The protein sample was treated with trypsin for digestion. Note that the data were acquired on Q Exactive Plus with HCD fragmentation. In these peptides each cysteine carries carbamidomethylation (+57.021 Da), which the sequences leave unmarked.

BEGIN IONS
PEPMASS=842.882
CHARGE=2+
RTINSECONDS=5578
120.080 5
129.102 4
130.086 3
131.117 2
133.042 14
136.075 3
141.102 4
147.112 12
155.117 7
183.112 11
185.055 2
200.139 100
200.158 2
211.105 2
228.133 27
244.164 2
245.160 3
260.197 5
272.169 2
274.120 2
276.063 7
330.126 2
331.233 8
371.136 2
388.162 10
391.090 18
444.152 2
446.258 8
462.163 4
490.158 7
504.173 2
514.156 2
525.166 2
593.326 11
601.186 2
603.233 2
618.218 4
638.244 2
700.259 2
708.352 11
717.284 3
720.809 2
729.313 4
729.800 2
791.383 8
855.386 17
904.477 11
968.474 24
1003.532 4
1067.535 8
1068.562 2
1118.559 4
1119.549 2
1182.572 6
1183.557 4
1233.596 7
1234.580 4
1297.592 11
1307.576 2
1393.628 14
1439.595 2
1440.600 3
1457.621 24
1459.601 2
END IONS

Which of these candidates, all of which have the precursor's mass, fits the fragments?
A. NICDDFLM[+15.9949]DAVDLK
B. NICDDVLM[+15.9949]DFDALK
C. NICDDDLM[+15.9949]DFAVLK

Final answer: B, NICDDVLM[+15.9949]DFDALK.

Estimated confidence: confident
Ion assignments: 147.112 is y1 | 260.197 is y2 | 331.233 is y3 | 446.258 is y4 | 593.326 is y5 | 708.352 is y6 | 855.386 is y7 | 968.474 is y8 | 1067.535 is y9 | 1182.572 is y10 | 1297.592 is y11 | 1457.621 is y12 | 729.313 is y12²⁺ | 228.133 is b2 | 388.162 is b3 | 618.218 is b5 | 717.284 is b6 | 129.102 is y1-H2O | 130.086 is y1-NH3 | 904.477 is y8-CH4SO | 1233.596 is y11-CH4SO | 1393.628 is y12-CH4SO | 1440.600 is y12-NH3 | 720.809 is y12-NH3²⁺ | 211.105 is b2-NH3 | 371.136 is b3-NH3 | 601.186 is b5-NH3 | 700.259 is b6-NH3 | 200.139 is a2 | 274.120 is internal IC | 276.063 is internal CD | 330.126 is internal DDV | 391.090 is internal CDD | 490.158 is internal CDDV | 504.173 is internal ICDD | 525.166 is internal M[+15.9949]DFD | 120.080 is immonium F | 133.042 is immonium C(cam)